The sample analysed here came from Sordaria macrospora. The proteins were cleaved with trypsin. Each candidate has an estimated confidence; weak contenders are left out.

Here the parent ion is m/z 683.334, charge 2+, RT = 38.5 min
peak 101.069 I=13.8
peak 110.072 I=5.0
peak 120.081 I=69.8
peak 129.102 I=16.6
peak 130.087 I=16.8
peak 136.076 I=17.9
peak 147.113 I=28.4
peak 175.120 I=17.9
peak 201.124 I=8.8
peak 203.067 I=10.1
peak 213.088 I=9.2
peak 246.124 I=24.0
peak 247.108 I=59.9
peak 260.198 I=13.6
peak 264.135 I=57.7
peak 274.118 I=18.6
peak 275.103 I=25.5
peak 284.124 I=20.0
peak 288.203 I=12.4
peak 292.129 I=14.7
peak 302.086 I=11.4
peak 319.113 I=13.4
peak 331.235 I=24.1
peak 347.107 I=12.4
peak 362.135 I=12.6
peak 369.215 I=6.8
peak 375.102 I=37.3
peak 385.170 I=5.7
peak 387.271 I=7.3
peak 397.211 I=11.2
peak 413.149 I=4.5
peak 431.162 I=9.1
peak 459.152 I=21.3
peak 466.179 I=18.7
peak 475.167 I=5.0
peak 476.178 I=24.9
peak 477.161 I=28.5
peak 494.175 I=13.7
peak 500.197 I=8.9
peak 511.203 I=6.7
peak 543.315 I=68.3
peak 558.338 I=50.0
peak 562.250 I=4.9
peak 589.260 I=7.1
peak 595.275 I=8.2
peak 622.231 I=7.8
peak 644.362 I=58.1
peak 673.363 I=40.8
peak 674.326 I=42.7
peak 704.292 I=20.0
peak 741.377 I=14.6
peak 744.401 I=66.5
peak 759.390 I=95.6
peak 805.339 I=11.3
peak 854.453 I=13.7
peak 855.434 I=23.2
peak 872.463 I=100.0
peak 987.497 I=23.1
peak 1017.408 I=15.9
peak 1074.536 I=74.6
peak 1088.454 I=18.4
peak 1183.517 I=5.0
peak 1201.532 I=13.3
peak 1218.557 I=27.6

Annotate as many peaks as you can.
| m/z | ion |
|---|---|
| 101.07 | a(1) |
| 129.10 | y(1)-H2O |
| 130.09 | y(1)-NH3 |
| 136.08 | imm(Y) |
| 147.11 | y(1) |
| 203.07 | int. SN(+0.98) |
| 213.09 | int. PD |
| 260.20 | y(2) |
| 264.14 | a(2) |
| 274.12 | b(2)-H2O |
| 275.10 | b(2)-NH3 |
| 284.12 | int. PDA |
| 292.13 | b(2) |
| 331.24 | y(3) |
| 362.14 | b(3)-NH3 |
| 385.17 | int. TPDA |
| 397.21 | int. PDAL |
| 476.18 | b(4)-H2O |
| 477.16 | b(4)-NH3 |
| 543.32 | y(5) |
| 589.26 | b(5)-H2O |
| 644.36 | y(6) |
| 674.33 | prec-H2O 2+ |
| 704.29 | b(6)-H2O |
| 741.38 | y(7)-H2O |
| 759.39 | y(7) |
| 805.34 | b(7)-H2O |
| 987.50 | y(9) |
| 1017.41 | b(9)-H2O |
| 1074.54 | y(10) |
| 1088.45 | b(10)-H2O |
| 1201.53 | b(11)-H2O |

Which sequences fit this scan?
1. QYSN(+0.98)IDTPDALK [confident, 99%]

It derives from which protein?
Uncharacterized protein (SMACR_02671, A0A8S9A356), residues 263 to 274.

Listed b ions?
b2.

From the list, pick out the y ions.
y1, y2, y3, y5, y6, y7, y9 and y10.